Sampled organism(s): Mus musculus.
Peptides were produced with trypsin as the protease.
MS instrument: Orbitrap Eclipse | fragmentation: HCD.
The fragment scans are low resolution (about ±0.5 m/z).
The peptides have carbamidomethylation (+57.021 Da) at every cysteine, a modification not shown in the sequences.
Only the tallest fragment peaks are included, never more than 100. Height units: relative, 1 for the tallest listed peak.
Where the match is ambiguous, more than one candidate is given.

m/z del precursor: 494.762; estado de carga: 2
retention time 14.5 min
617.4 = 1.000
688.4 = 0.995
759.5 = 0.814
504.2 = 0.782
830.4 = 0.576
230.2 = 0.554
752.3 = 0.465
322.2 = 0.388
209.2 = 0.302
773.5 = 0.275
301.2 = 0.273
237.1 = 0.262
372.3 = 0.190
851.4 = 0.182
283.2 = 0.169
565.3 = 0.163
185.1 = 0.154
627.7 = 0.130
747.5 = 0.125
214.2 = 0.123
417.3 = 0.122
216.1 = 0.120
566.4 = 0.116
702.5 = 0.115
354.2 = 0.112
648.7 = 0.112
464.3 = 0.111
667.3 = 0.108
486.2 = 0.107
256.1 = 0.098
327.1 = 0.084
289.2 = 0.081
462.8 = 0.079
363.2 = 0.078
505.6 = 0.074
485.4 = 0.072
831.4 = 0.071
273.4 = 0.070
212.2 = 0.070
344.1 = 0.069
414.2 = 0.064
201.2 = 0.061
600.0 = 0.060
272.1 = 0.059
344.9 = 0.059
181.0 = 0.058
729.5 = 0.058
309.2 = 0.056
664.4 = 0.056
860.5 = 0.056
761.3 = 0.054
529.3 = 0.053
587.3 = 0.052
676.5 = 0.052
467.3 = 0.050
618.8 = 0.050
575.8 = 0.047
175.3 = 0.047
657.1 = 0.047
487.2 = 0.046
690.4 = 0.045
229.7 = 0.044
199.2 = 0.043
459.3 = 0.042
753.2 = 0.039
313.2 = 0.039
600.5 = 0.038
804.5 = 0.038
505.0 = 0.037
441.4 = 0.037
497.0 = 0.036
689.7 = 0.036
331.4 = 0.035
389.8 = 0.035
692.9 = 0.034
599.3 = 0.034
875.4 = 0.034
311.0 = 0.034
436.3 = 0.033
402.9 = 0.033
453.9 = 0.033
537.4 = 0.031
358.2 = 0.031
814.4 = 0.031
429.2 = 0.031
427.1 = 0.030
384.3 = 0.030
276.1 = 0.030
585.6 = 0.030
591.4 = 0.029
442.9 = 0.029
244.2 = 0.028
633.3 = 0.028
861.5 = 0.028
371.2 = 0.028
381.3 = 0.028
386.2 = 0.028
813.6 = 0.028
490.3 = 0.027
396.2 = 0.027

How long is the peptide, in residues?
It contains 10 residues.

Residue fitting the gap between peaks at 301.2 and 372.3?
The separation is 71.1, consistent with alanine (A) at residue mass 71.0.

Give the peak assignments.
617.4: y5, 688.4: y6, 759.5: y7, 504.2: y4, 830.4: y8, 230.2: b3, 301.2: b4, 372.3: b5, 283.2: b4-H2O, 417.3: y3, 354.2: b5-H2O, 289.2: y2, 831.4: y8 M+1, 212.2: b3-H2O, 467.3: b6-H2O, 814.4: b9

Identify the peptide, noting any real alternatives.
SAAAALSQNR
Conf.: 99%

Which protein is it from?
Dolichyl-diphosphooligosaccharide--protein glycosyltransferase subunit 2 (Rpn2, Q9DBG6), residues 257 to 266.